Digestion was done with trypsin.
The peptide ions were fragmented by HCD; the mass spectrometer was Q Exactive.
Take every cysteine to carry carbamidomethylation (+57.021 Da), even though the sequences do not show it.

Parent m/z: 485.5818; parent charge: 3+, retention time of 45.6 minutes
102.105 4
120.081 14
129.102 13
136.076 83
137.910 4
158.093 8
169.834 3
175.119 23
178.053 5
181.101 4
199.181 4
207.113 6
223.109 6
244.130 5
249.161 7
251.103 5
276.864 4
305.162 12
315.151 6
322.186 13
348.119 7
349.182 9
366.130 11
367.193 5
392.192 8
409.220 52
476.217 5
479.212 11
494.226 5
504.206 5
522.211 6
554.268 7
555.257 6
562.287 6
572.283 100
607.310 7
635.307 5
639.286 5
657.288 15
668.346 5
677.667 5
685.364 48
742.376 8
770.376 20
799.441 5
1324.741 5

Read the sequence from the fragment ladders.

Charge 3+ and m/z 485.5818 put the neutral mass of the precursor at 1453.724 Da.

The y series is read from the C-terminus and starts from water plus a proton (19.018):
y1 175.119: +156.101 = R
y2 322.186: +147.067 = F
y3 409.220: +87.034 = S
y4 572.283: +163.063 = Y
y5 685.364: +113.081 = L/I
Subtract the last y ion from the whole peptide (MH+): 769.37 = an open gap

With a proton (1.007) as the starting point, the b ladder from the N-terminus reads:
b? 494.226: +493.219 = an open gap
b? 657.288: +163.062 = Y
b? 770.376: +113.088 = L/I

Putting the steps together: (493.219 Da)YLLYSFR. This is not a full sequence. L is written for L/I.

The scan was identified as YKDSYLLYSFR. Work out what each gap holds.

The gap of 493.219 is YKDS, calculated 493.217.
Total: 1453.724 Da calculated, 1453.724 Da from the precursor.

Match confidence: probable
What each peak is:
- 120.08: immonium F
- 136.08: immonium Y
- 158.09: y1-NH3
- 175.12: y1
- 223.11: internal SY-CO
- 244.13: internal KD
- 251.10: internal SY
- 305.16: y2-NH3
- 322.19: y2
- 348.12: internal DSY-H2O
- 366.13: internal DSY
- 392.19: y3-NH3
- 409.22: y3
- 476.22: b4-H2O
- 479.21: internal DSYL
- 494.23: b4
- 554.27: y4-H2O
- 555.26: y4-NH3
- 572.28: y4
- 639.29: b5-H2O
- 657.29: b5
- 668.35: y5-NH3
- 685.36: y5
- 742.38: a6
- 770.38: b6